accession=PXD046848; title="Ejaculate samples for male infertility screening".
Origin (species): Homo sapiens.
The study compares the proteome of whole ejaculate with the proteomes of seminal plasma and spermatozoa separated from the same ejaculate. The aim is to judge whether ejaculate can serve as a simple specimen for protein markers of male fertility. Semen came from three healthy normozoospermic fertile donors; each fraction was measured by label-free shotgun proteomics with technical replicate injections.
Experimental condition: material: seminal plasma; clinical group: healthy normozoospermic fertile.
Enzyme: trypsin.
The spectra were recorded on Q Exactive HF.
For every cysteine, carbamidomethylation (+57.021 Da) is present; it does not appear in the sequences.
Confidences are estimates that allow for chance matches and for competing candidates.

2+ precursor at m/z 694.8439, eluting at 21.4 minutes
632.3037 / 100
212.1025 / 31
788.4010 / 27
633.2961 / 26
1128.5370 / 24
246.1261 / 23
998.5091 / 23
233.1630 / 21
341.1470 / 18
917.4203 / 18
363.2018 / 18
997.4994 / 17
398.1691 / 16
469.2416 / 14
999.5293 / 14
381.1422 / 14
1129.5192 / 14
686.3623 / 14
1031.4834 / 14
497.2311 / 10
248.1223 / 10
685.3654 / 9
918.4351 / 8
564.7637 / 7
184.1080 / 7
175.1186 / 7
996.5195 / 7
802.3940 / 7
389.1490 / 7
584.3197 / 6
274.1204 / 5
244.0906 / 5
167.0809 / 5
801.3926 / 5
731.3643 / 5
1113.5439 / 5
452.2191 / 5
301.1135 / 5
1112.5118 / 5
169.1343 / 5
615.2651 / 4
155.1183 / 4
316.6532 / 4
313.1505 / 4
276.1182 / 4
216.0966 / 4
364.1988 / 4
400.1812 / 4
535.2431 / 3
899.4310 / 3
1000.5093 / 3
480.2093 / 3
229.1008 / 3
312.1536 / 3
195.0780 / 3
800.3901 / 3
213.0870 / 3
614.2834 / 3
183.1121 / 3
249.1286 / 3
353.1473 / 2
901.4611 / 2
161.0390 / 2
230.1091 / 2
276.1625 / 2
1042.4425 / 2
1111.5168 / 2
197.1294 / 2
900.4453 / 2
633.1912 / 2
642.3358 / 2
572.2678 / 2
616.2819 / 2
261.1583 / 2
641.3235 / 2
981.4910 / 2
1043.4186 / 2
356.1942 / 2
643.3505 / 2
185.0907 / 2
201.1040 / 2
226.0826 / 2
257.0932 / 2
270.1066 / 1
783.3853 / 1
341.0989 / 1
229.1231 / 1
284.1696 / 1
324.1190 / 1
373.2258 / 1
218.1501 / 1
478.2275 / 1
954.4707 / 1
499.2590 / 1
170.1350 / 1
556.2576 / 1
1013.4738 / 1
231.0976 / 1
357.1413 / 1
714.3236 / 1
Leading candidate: FIPNEGVPGDSTR (confident)
Modifications: none; Calculated mass: 1387.6732 Da; Precursor mass error: +0.0 ppm; Matched intensity: 45%; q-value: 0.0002; Protein match: Beta-microseminoprotein (MSMB, P08118); Residues: 24-36; Taxon: Homo sapiens; Neutral mass: 1387.673 Da; Termini: one end was not made by the enzyme; Order not fixed by the main ion series: F1-I2
Peaks accounted for: 175.1186 is y1, 276.1625 is y2, 363.2018 is y3, 478.2275 is y4, 535.2431 is y5, 632.3037 is y6, 316.6532 is y6++, 731.3643 is y7, 788.4010 is y8, 917.4203 is y9, 1031.4834 is y10, 1128.5370 is y11, 564.7637 is y11++, 261.1583 is b2, 614.2834 is y6-H2O, 615.2651 is y6-NH3, 899.4310 is y9-H2O, 1013.4738 is y10-H2O, 1111.5168 is y11-NH3, 556.2576 is y11-NH3++, 233.1630 is a2, 270.1066 is internal PGD, 301.1135 is internal NEG, 341.1470 is internal PNE, 357.1413 is internal PGDS, 398.1691 is internal PNEG, 400.1812 is internal NEGV, 497.2311 is internal PNEGV